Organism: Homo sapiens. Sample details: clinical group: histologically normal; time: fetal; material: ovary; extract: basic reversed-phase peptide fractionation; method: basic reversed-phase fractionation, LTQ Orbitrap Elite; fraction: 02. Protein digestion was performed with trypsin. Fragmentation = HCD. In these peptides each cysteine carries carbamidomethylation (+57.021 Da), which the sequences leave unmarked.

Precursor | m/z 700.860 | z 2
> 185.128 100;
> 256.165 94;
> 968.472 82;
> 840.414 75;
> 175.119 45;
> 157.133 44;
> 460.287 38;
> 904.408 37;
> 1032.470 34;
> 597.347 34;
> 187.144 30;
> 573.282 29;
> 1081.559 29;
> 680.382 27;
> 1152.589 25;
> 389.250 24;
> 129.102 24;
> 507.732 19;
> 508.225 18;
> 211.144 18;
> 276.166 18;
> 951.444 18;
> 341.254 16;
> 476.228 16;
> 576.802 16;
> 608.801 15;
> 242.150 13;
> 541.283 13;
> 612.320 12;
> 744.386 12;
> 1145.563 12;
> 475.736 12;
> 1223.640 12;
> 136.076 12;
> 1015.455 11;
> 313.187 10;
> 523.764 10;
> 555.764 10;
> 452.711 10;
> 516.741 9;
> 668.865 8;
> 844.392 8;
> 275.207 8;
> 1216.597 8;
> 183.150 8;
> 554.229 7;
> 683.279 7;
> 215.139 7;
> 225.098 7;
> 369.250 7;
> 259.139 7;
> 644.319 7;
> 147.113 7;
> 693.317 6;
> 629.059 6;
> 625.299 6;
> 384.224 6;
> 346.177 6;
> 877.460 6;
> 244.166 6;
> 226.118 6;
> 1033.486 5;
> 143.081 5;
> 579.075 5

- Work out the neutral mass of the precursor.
  1399.705 Da, the result of (m/z minus 1.00728) times 2.

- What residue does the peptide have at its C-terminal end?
  Arginine, i.e. R.

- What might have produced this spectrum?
  * IAALQCM[+15.9949]HALTR: confident

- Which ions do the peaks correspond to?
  {"185.128": "b2", "256.165": "b3", "968.472": "y8-CH4SO", "840.414": "y7-CH4SO", "175.119": "y1", "157.133": "a2", "460.287": "y4", "904.408": "y7", "1032.470": "y8", "597.347": "y5", "187.144": "internal LT-CO", "573.282": "y9++", "1081.559": "y9-CH4SO", "680.382": "y6-CH4SO", "1152.589": "y10-CH4SO", "389.250": "y3", "507.732": "y8-H2O++", "508.225": "y8-NH3++", "276.166": "y2", "341.254": "a4", "576.802": "y10-CH4SO++", "608.801": "y10++", "242.150": "internal LQ", "541.283": "y9-CH4SO++", "612.320": "y11-CH4SO++", "744.386": "y6", "1145.563": "y9", "1015.455": "y8-NH3", "313.187": "internal ALQ", "452.711": "y7++", "516.741": "y8++", "668.865": "prec-CH4SO++", "1216.597": "y10", "215.139": "internal LT", "369.250": "b4", "259.139": "y2-NH3", "644.319": "y11++", "384.224": "internal AALQ", "143.081": "internal AA"}

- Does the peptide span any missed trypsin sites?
  Count: 0.

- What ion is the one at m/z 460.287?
  The peak at m/z 460.287 is y4: the last 4 residues (ALTR), charge 1+.

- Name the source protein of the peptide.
  MMS19 nucleotide excision repair protein homolog (MMS19, Q96T76), residues 972 to 983.

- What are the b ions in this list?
  b2, b3 and b4.